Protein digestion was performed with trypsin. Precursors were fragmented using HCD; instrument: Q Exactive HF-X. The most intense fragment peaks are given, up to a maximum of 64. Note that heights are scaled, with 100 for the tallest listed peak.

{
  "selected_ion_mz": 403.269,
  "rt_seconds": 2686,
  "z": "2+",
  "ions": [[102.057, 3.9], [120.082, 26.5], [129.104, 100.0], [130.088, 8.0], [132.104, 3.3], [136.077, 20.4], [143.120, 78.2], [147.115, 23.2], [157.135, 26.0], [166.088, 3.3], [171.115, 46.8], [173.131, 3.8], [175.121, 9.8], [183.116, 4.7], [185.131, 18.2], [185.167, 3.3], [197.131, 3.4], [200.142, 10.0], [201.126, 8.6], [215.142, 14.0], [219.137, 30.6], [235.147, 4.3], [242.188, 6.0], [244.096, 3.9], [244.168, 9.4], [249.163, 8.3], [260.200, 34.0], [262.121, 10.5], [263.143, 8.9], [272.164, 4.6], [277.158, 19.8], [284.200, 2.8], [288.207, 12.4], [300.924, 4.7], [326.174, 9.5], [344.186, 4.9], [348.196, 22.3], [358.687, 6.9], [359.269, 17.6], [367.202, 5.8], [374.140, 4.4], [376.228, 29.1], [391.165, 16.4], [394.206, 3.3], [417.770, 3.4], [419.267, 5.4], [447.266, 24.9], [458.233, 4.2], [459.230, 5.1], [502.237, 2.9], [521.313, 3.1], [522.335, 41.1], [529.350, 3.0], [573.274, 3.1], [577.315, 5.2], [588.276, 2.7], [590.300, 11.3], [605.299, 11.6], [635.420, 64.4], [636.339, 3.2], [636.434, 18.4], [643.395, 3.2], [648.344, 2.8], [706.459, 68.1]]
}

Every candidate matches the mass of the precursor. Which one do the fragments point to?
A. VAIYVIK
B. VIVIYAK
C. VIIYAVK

VAIYVIK, option A.

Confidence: almost certain, 99%
Fragment annotation: 129.104 (y1-H2O), 130.088 (y1-NH3), 136.077 (immonium Y), 143.120 (a2), 147.115 (y1), 157.135 (int(AI-CO)), 171.115 (b2), 185.131 (int(AI)), 235.147 (int(YV-CO)), 242.188 (y2-H2O), 249.163 (int(IY-CO)), 260.200 (y2), 263.143 (int(YV)), 277.158 (int(IY)), 284.200 (b3), 348.196 (int(AIY)), 359.269 (y3), 376.228 (int(IYV)), 419.267 (a4), 447.266 (b4), 522.335 (y4), 635.420 (y5), 706.459 (y6)